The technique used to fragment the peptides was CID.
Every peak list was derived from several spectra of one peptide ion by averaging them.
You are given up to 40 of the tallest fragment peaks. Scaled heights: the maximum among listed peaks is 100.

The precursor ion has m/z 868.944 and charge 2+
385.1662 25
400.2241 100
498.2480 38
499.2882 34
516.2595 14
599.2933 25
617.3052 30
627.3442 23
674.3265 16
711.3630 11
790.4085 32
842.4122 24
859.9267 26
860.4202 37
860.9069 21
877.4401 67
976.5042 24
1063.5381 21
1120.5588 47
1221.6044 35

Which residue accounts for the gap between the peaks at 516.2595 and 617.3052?
The gap is 101.0457, which matches threonine (T), residue mass 101.0477.

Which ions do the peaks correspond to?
{"y4": 400.2241, "y8": 877.4401, "y11": 1120.5588, "b5-H2O": 498.2480, "b9": 860.4202, "y12": 1221.6044, "y5": 499.2882, "y7": 790.4085, "b6": 617.3052, "prec-H2O 2+": 859.9267, "b4-H2O": 385.1662, "b6-H2O": 599.2933, "b9-H2O": 842.4122, "y9": 976.5042, "y6": 627.3442, "y10": 1063.5381, "b7": 674.3265, "b5": 516.2595, "y14 2+": 711.3630}

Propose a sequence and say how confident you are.
1) DSISLTGSVSYQVPAGR | 99%

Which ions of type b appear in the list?
b5, b6, b7 and b9.

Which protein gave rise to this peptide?
Peroxidase 1 (PER1, A5H8G4), residues 141 to 157.